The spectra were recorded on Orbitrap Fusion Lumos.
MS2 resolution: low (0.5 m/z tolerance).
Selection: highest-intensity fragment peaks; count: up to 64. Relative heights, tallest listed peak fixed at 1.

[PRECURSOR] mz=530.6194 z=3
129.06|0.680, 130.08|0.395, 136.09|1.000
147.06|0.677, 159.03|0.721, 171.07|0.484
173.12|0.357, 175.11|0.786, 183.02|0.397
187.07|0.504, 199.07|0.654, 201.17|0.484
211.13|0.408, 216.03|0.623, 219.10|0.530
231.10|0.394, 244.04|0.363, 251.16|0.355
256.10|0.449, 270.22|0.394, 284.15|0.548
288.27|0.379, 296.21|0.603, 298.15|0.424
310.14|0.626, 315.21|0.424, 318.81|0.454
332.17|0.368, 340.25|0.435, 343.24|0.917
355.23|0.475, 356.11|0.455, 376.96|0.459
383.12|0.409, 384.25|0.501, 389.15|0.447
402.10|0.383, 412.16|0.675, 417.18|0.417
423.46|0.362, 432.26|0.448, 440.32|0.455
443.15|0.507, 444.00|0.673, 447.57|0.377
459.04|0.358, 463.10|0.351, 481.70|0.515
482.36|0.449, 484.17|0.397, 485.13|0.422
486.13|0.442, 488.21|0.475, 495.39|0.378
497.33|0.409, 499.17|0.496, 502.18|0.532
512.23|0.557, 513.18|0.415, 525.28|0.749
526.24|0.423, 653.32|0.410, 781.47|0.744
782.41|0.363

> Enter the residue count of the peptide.
15 residues in total.

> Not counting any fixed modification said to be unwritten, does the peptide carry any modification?
Yes. Reportable: phosphorylation on S12.

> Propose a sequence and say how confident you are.
SQVVALLGAQLS(+79.97)PAR
Confidence: secure, 99%
Other candidates: nothing close

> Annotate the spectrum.
343.24 -> y3, 175.11 -> y1, 216.03 -> b2, 440.32 -> y8 2+, 315.21 -> b3, 485.13 -> b5

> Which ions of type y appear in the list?
y1, y3 and y8.